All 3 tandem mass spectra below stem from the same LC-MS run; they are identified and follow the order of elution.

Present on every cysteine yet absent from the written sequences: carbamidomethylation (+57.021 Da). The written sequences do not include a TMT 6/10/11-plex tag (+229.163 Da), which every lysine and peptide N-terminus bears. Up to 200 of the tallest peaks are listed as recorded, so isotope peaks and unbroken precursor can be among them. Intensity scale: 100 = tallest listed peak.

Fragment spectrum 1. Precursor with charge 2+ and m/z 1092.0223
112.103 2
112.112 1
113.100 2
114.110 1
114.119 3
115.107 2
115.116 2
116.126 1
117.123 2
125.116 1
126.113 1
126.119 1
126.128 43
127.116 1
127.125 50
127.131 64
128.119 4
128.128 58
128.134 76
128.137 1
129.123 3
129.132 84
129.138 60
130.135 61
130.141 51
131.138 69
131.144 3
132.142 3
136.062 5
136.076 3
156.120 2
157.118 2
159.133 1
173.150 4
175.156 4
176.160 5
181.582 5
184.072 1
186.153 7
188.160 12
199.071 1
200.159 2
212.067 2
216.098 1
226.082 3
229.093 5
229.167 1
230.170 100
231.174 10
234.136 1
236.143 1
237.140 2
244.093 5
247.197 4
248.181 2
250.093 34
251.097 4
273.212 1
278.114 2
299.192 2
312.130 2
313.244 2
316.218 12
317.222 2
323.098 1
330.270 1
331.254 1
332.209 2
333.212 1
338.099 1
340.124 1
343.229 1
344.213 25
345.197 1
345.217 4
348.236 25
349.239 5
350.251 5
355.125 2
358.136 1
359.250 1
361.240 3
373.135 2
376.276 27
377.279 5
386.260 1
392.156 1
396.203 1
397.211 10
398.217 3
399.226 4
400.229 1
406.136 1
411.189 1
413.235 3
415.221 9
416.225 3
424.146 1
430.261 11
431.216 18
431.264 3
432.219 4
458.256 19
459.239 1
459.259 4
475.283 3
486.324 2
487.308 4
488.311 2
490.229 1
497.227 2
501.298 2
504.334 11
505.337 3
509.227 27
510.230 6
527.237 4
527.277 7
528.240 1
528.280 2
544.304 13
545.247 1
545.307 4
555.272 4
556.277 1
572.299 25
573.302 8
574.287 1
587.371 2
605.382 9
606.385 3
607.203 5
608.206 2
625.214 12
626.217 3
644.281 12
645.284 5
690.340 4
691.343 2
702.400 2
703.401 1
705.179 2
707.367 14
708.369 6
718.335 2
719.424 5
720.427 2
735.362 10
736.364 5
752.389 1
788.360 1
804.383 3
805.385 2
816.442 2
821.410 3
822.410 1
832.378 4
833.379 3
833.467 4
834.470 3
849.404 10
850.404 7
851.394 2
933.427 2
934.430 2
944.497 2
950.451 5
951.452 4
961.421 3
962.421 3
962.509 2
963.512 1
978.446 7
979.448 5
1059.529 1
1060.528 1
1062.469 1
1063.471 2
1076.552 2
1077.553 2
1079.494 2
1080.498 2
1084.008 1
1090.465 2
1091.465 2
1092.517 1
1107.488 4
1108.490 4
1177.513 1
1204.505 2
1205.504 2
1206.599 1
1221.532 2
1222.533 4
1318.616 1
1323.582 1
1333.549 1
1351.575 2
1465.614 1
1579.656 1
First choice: NNNYNEENENNTQK
Estimated probability: 0.99
Annotation:
m/z 376.276: y1
m/z 504.334: y2
m/z 605.382: y3
m/z 719.424: y4
m/z 833.467: y5
m/z 962.509: y6
m/z 1076.552: y7
m/z 344.213: b1
m/z 458.256: b2
m/z 572.299: b3
m/z 735.362: b4
m/z 849.404: b5
m/z 978.446: b6
m/z 1107.488: b7
m/z 1221.532: b8
m/z 359.250: y1-NH3
m/z 486.324: y2-H2O
m/z 487.308: y2-NH3
m/z 587.371: y3-H2O
m/z 702.400: y4-NH3
m/z 816.442: y5-NH3
m/z 944.497: y6-H2O
m/z 1059.529: y7-NH3
m/z 555.272: b3-NH3
m/z 718.335: b4-NH3
m/z 832.378: b5-NH3
m/z 961.421: b6-NH3
m/z 1204.505: b8-NH3
m/z 1333.549: b9-NH3
m/z 316.218: a1
m/z 430.261: a2
m/z 544.304: a3
m/z 707.367: a4
m/z 821.410: a5
m/z 950.451: a6
m/z 1079.494: a7
m/z 340.124: NEN-H2O internal
m/z 355.125: NEE-H2O internal
m/z 358.136: NEN internal
m/z 373.135: NEE internal
m/z 392.156: NNY internal
m/z 136.076: Imm-Y
m/z 230.170: whole tag
m/z 126.119: reporter ion
m/z 126.128: reporter ion
m/z 127.125: reporter ion
m/z 127.131: reporter ion
m/z 128.128: reporter ion
m/z 128.134: reporter ion
m/z 128.137: reporter ion
m/z 129.132: reporter ion
m/z 129.138: reporter ion
m/z 130.135: reporter ion
m/z 130.141: reporter ion
m/z 131.138: reporter ion
m/z 131.144: reporter ion
m/z 132.142: reporter ion iso1
m/z 231.174: whole tag iso1
m/z 317.222: a1 iso1
m/z 345.217: b1 iso1
m/z 377.279: y1 iso1
m/z 431.264: a2 iso1
m/z 459.259: b2 iso1
m/z 488.311: y2-NH3 iso1
m/z 505.337: y2 iso1
m/z 545.307: a3 iso1
m/z 556.277: b3-NH3 iso1
m/z 573.302: b3 iso1
m/z 606.385: y3 iso1
m/z 703.401: y4-NH3 iso1
m/z 708.369: a4 iso1
m/z 720.427: y4 iso1
m/z 736.364: b4 iso1
m/z 822.410: a5 iso1
m/z 833.379: b5-NH3 iso1
m/z 834.470: y5 iso1
m/z 850.404: b5 iso1
m/z 951.452: a6 iso1
m/z 962.421: b6-NH3 iso1
m/z 963.512: y6 iso1
m/z 979.448: b6 iso1
m/z 1060.528: y7-NH3 iso1
m/z 1077.553: y7 iso1
m/z 1080.498: a7 iso1
m/z 1108.490: b7 iso1
m/z 1205.504: b8-NH3 iso1

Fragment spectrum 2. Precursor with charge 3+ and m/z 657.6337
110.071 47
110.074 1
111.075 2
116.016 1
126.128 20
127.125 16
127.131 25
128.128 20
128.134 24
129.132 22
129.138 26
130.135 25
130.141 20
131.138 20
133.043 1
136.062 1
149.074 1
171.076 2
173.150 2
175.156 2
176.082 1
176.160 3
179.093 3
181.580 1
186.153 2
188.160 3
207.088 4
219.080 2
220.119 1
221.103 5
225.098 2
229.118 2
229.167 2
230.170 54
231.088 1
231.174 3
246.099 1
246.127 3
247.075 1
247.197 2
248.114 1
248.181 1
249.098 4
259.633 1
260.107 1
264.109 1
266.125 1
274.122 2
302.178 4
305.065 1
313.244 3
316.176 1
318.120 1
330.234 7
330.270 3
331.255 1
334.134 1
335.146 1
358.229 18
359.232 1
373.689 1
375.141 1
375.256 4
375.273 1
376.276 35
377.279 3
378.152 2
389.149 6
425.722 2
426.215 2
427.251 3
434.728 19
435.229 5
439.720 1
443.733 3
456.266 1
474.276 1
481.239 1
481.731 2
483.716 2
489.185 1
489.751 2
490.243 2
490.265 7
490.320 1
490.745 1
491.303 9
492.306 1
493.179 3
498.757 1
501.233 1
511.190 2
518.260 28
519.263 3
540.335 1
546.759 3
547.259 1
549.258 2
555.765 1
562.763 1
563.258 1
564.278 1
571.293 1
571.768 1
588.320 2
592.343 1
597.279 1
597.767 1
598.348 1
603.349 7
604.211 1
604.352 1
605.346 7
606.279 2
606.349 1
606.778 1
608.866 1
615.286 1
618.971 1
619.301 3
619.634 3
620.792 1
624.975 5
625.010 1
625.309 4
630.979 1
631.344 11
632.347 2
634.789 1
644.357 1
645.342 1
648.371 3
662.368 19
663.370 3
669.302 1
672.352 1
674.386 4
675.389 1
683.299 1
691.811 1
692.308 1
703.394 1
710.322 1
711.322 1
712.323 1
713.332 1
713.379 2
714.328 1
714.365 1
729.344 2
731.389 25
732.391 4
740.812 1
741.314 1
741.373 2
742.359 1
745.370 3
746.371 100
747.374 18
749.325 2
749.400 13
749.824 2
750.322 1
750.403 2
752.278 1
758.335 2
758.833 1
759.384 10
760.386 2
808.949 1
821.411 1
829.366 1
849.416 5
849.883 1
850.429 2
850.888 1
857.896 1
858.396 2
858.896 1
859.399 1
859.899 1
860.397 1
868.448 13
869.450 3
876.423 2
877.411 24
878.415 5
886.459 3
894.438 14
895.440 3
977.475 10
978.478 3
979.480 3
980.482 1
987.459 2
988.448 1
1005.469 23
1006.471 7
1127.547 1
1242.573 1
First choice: QCIDMQHS[Phospho]GNDK
Estimated probability: 0.99
Annotation:
m/z 376.276: y1
m/z 491.303: y2
m/z 605.346: y3
m/z 662.368: y4
m/z 829.366: y5
m/z 483.716: y6^2+
m/z 358.229: b1
m/z 518.260: b2
m/z 631.344: b3
m/z 746.371: b4
m/z 877.411: b5
m/z 1005.469: b6
m/z 571.768: b7^2+
m/z 474.276: y2-NH3
m/z 588.320: y3-NH3
m/z 644.357: y4-H2O
m/z 645.342: y4-NH3
m/z 731.389: y5-H3PO4
m/z 868.448: y6-H3PO4
m/z 434.728: y6-H3PO4^2+
m/z 498.757: y7-H3PO4^2+
m/z 1127.547: y8-H3PO4
m/z 564.278: y8-H3PO4^2+
m/z 1242.573: y9-H3PO4
m/z 501.233: b2-NH3
m/z 729.344: b4-NH3
m/z 987.459: b6-H2O
m/z 988.448: b6-NH3
m/z 562.763: b7-H2O^2+
m/z 606.279: b8-H3PO4^2+
m/z 634.789: b9-H3PO4^2+
m/z 691.811: b10-H3PO4^2+
m/z 749.325: b11-H3PO4^2+
m/z 330.234: a1
m/z 490.265: a2
m/z 603.349: a3
m/z 849.416: a5
m/z 977.475: a6
m/z 624.975: prec-H3PO4^3+
m/z 219.080: DM-CO internal
m/z 229.118: ID internal
m/z 246.127: CI-CO internal
m/z 247.075: DM internal
m/z 260.107: MQ internal
m/z 266.125: QH internal
m/z 274.122: CI internal
m/z 305.065: HS[Phospho] internal
m/z 389.149: CID internal
m/z 110.071: Imm-H
m/z 133.043: Imm-C(cam)
m/z 230.170: whole tag
m/z 126.128: reporter ion
m/z 127.125: reporter ion
m/z 127.131: reporter ion
m/z 128.128: reporter ion
m/z 128.134: reporter ion
m/z 129.132: reporter ion
m/z 129.138: reporter ion
m/z 130.135: reporter ion
m/z 130.141: reporter ion
m/z 131.138: reporter ion
m/z 111.075: Imm-H iso1
m/z 231.174: whole tag iso1
m/z 359.232: b1 iso1
m/z 377.279: y1 iso1
m/z 435.229: y6-H3PO4^2+ iso1
m/z 492.306: y2 iso1
m/z 519.263: b2 iso1
m/z 604.352: a3 iso1
m/z 606.349: y3 iso1
m/z 606.778: b8-H3PO4^2+ iso1
m/z 625.309: prec-H3PO4^3+ iso1
m/z 632.347: b3 iso1
m/z 663.370: y4 iso1
m/z 692.308: b10-H3PO4^2+ iso1
m/z 732.391: y5-H3PO4 iso1
m/z 747.374: b4 iso1
m/z 749.824: b11-H3PO4^2+ iso1
m/z 750.322: b11-H3PO4^2+ iso2
m/z 869.450: y6-H3PO4 iso1
m/z 878.415: b5 iso1
m/z 978.478: a6 iso1
m/z 979.480: a6 iso2
m/z 980.482: a6 iso3
m/z 1006.471: b6 iso1

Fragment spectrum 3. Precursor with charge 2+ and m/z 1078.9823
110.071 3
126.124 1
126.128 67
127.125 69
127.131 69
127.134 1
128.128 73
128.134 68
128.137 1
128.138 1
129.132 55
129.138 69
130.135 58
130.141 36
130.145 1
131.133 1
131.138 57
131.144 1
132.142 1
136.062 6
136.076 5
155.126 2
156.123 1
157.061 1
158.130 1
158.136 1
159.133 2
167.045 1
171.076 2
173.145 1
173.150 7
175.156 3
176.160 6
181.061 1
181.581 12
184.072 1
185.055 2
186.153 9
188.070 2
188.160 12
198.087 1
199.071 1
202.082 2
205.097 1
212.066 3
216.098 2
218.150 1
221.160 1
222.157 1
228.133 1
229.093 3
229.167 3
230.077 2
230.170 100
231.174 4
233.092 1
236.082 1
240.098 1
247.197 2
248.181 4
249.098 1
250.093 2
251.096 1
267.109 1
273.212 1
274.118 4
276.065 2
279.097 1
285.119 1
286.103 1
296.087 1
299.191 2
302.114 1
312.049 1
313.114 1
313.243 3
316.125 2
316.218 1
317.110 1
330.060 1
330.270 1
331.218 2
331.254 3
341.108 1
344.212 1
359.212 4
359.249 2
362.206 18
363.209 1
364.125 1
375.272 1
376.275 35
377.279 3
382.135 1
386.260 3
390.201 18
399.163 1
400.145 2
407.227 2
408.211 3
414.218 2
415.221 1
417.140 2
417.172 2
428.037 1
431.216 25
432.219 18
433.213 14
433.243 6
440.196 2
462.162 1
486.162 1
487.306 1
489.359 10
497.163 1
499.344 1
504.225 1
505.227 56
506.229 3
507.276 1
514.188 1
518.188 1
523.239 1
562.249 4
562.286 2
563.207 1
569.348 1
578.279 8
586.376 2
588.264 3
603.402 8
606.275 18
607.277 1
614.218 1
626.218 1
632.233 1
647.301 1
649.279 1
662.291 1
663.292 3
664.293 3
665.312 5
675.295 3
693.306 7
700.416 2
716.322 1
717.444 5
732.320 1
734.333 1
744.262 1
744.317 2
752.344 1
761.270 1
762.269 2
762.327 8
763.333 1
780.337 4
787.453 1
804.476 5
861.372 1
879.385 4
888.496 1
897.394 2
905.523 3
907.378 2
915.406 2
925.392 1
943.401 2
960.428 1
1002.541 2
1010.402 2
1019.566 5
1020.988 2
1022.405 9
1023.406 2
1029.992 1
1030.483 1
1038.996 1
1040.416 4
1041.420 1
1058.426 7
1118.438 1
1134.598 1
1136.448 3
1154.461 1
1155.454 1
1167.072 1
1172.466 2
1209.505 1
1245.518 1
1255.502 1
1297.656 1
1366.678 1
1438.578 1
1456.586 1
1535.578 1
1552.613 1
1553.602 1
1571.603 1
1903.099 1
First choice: CDTSS[Phospho]YDNTSNNIK
Estimated probability: 0.85
Other possibilities: CDTSSYDNT[Phospho]SNNIK (prob. 0.05)
Annotation under the best match:
m/z 376.275: y1
m/z 489.359: y2
m/z 603.402: y3
m/z 717.444: y4
m/z 804.476: y5
m/z 905.523: y6
m/z 1019.566: y7
m/z 1134.598: y8
m/z 1297.656: y9
m/z 390.201: b1
m/z 505.227: b2
m/z 606.275: b3
m/z 693.306: b4
m/z 359.249: y1-NH3
m/z 586.376: y3-NH3
m/z 700.416: y4-NH3
m/z 787.453: y5-NH3
m/z 888.496: y6-NH3
m/z 1002.541: y7-NH3
m/z 1366.678: y10-H3PO4
m/z 588.264: b3-H2O
m/z 675.295: b4-H2O
m/z 762.327: b5-H3PO4
m/z 925.392: b6-H3PO4
m/z 1040.416: b7-H3PO4
m/z 1154.461: b8-H3PO4
m/z 1255.502: b9-H3PO4
m/z 1456.586: b11-H3PO4
m/z 362.206: a1
m/z 578.279: a3
m/z 665.312: a4
m/z 1029.992: prec-H3PO4^2+
m/z 316.125: SNN internal
m/z 417.172: NTSN internal
m/z 136.076: Imm-Y
m/z 230.170: whole tag
m/z 126.124: reporter ion
m/z 126.128: reporter ion
m/z 127.125: reporter ion
m/z 127.131: reporter ion
m/z 127.134: reporter ion
m/z 128.128: reporter ion
m/z 128.134: reporter ion
m/z 128.137: reporter ion
m/z 128.138: reporter ion
m/z 129.132: reporter ion
m/z 129.138: reporter ion
m/z 130.135: reporter ion
m/z 130.141: reporter ion
m/z 130.145: reporter ion
m/z 131.133: reporter ion
m/z 131.138: reporter ion
m/z 131.144: reporter ion
m/z 132.142: reporter ion iso1
m/z 231.174: whole tag iso1
m/z 363.209: a1 iso1
m/z 377.279: y1 iso1
m/z 506.229: b2 iso1
m/z 607.277: b3 iso1
m/z 763.333: b5-H3PO4 iso1
m/z 1041.420: b7-H3PO4 iso1

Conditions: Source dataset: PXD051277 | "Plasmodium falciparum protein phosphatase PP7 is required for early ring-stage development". Sample: Plasmodium falciparum 3D7. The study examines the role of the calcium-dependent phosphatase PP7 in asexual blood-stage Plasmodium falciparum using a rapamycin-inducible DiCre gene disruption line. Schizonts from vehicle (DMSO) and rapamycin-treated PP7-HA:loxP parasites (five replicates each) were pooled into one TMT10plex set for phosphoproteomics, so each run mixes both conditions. Sample conditions: strain: 3D7 DiCre PP7-HA:loxP; material: schizonts (saponin-lysed parasite pellet); medium: RPMI 1640 with Albumax II in human erythrocytes; extract: SMOAC phosphopeptide enrichment, basic reversed-phase fractionation; tmt channels: vehicle (DMSO) vs rapamycin-induced PP7 disruption, 5 each; fraction: fraction 4. The proteins underwent trypsin digestion. The peptide ions were fragmented by HCD; the mass spectrometer was Orbitrap Eclipse.